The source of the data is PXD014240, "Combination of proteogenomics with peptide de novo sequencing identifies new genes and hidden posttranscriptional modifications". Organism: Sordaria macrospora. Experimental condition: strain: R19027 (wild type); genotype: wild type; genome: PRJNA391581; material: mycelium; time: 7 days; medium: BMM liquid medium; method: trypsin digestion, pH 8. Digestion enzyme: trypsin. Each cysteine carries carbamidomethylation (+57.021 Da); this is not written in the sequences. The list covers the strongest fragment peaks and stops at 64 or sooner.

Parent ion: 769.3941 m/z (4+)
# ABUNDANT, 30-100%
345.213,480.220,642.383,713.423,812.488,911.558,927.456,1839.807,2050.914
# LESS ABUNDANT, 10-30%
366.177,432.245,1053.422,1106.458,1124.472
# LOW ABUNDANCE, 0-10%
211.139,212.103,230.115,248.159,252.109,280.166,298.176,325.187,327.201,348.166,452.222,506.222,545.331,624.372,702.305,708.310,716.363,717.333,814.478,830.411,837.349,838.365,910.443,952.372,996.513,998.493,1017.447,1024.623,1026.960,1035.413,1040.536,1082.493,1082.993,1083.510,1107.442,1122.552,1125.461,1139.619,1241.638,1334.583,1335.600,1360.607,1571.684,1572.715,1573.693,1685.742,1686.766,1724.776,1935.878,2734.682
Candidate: DLHNPMEDTAPIKFDDPNLVVAPLSPTK
ID confidence: 0.99
Runners-up: none
PTMs: none
Theoretical neutral mass: 3073.5430 Da
Error: +1.4 ppm
Matched intensity: 84%
Bond coverage: 19 of 27
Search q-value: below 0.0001
Source protein: Uncharacterized protein (SMACR_06020, A0A8S8ZFK3)
Observed mass: 3073.547 Da
Residues whose order the peaks leave open: D1-H3, P5-M6, P11-I12, K13-D15, P17-N18, T27-K28
Annotation: y8 (812.488); y6 (642.383); b18 (2050.914); b16 (1839.807); y7 (713.423); b4 (480.220); y3 (345.213); y9 (911.558); b10 (1124.472); y4 (432.245); b3 (366.177); b9 (1053.422); b10-H2O (1106.458); int. PIKFDD (716.363); int. NP (212.103); b9-H2O (1035.413); b10-NH3 (1107.442); b12 (1334.583); int. PLS (298.176); b7 (837.349); b18-NH3(2+) (1017.447); int. HN (252.109); b8 (952.372); y5 (545.331); b15 (1724.776); y2 (248.159); b6 (708.310); b3-H2O (348.166); int. PNL (325.187); y3-H2O (327.201); a4 (452.222); y6-H2O (624.372); int. KFDD (506.222); y10 (1024.623); b19(2+) (1082.493); int. PLS-H2O (280.166)